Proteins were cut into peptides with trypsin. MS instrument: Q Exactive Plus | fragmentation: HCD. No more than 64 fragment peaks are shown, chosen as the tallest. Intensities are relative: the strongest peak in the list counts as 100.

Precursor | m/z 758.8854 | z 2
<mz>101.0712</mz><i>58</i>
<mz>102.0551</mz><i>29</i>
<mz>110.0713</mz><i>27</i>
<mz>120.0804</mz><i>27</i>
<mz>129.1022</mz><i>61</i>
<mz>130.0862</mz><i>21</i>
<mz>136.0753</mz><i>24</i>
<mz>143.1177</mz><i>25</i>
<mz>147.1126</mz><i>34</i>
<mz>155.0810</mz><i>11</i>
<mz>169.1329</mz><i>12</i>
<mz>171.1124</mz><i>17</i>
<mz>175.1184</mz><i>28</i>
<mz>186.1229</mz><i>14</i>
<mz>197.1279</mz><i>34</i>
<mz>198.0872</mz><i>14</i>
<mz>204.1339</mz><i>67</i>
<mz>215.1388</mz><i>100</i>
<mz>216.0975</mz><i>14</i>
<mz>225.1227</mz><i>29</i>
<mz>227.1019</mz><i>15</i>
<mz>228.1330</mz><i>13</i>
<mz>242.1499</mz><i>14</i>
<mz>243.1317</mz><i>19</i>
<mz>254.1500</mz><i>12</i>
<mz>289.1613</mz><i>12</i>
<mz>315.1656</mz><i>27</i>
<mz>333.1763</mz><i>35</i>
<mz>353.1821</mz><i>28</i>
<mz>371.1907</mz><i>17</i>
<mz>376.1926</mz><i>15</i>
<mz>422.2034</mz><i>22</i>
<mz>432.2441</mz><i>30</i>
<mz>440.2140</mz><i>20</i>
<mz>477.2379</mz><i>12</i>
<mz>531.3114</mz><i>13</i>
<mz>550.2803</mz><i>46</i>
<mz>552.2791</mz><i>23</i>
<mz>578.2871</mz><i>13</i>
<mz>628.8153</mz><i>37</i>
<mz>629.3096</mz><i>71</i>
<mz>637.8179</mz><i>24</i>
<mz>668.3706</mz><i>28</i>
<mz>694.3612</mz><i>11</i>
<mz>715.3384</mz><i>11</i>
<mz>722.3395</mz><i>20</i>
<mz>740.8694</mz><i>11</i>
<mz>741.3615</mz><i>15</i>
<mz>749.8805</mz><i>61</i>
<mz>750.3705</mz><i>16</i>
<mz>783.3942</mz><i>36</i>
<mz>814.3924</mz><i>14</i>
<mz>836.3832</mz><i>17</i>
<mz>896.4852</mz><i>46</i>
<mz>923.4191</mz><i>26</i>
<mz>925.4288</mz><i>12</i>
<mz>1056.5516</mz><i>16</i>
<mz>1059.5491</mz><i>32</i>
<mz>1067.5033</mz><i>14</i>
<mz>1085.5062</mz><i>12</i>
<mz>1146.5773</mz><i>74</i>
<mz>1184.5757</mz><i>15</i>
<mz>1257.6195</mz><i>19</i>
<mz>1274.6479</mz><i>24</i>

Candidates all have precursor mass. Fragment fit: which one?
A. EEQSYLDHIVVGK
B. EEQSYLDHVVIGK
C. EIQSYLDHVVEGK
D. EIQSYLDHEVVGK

EIQSYLDHVVEGK (C). Matching b and y ions: 3 for A, 3 for B, 15 for C and 13 for D.

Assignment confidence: 99%
Ions assigned: y1 = 147.11, y2 = 204.13, y3 = 333.18, y4 = 432.24, y5 = 531.31, y6 = 668.37, y7 = 783.39, y8 = 896.49, y9 = 1059.55, y10 = 1146.58, y11 = 1274.65, y11^2+ = 637.82, y12^2+ = 694.36, b2 = 243.13, b3 = 371.19, y1-H2O = 129.10, y1-NH3 = 130.09, y2-H2O = 186.12, y3-H2O = 315.17, y11-NH3 = 1257.62, y11-H2O^2+ = 628.82, y11-NH3^2+ = 629.31, b2-H2O = 225.12, b3-H2O = 353.18, b4-H2O = 440.21, b9-H2O = 1067.50, a1 = 102.06, a2 = 215.14, p-H2O^2+ = 749.88, p-NH3^2+ = 750.37, int QS-H2O = 198.09, int QS = 216.10, int IQ = 242.15, immonium Q = 101.07, immonium H = 110.07, immonium Y = 136.08